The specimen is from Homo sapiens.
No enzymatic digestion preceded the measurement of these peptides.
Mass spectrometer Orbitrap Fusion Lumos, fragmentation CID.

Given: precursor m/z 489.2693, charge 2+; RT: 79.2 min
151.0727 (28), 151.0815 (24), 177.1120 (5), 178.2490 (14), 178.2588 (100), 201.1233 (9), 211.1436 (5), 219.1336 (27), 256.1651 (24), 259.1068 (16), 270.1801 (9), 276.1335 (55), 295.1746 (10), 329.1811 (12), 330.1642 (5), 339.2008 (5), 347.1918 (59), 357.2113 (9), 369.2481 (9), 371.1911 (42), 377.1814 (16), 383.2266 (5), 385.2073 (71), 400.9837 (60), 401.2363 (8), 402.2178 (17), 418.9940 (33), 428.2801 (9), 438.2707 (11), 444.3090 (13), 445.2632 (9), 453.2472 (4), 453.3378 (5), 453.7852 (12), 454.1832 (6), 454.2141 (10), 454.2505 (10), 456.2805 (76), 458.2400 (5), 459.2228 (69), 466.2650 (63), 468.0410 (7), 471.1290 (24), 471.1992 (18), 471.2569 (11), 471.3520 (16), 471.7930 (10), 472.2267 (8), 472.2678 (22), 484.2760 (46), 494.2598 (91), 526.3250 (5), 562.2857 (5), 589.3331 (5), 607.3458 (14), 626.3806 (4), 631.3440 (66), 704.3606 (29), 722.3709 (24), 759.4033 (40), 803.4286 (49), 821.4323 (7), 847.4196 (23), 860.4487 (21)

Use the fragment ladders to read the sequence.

For the precursor at m/z 489.2693 in charge state 2+, the neutral mass is 976.524 Da.

The y series goes from the C-terminus, and its starting value is water plus a proton (19.018):
y2 219.1336: +200.1158 = a gap, perhaps L/I + S, or T + V
y3 347.1918: +128.0582 = Q
y4 494.2598: +147.0680 = F
y5 607.3458: +113.0860 = L/I
y6 722.3709: +115.0251 = D
y7 821.4323: +99.0614 = V
The gap from the last y ion to the whole peptide (MH+) is 156.10, which corresponds to a gap, perhaps R, or G + V

b series, read from the N-terminus, beginning at a proton (1.007):
b 256.1651: +255.1578 = a gap, perhaps R + V
b 371.1911: +115.0260 = D
b 484.2760: +113.0849 = L/I
b 631.3440: +147.0680 = F
b 759.4033: +128.0593 = Q
b 860.4487: +101.0454 = T
Delta (MH+ - H2O - last b): 99.07 = V

Partial sequence: {156.10}VDLFQTV. L is written for L/I.

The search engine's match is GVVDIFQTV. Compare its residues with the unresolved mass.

156.10 = GV (calculated 156.090)
Total: 976.523 Da calculated, 976.524 Da from the precursor.

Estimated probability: 0.99
What each peak is: 201.1233: y2-18 | 219.1336: y2 | 256.1651: b3 | 276.1335: internal-FQ | 329.1811: y3-18 | 330.1642: y3-17 | 347.1918: y3 | 371.1911: b4 | 377.1814: internal-FQT | 456.2805: a5 | 466.2650: b5-18 | 484.2760: b5 | 494.2598: y4 | 589.3331: y5-18 | 607.3458: y5 | 631.3440: b6 | 704.3606: y6-18 | 722.3709: y6 | 759.4033: b7 | 803.4286: y7-18 | 821.4323: y7 | 860.4487: b8